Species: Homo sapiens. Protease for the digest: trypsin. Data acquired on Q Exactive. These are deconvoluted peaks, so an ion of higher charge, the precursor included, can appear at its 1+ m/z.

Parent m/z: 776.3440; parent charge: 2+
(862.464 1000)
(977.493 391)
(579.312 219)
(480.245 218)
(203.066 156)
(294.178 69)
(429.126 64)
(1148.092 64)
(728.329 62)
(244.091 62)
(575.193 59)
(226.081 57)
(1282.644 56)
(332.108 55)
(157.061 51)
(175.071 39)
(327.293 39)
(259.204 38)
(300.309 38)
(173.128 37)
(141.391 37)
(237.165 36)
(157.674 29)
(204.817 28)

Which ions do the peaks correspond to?
y2+ +FK at 294.178, y4+ +GE at 480.245, y5+ +V at 579.312, y8+ +PSV at 862.464, y9+ +D at 977.493, b2+ +SD at 203.066, b3+ +E at 332.108, b5+ +NE at 575.193, b4-NH3+ at 429.126, a2+ at 175.071, internal-EN-H2O at 226.081, internal-EN at 244.091

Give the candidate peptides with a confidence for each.
SDENEDPSVVGEFK 99%

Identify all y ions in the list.
y2, y4, y5, y8 and y9.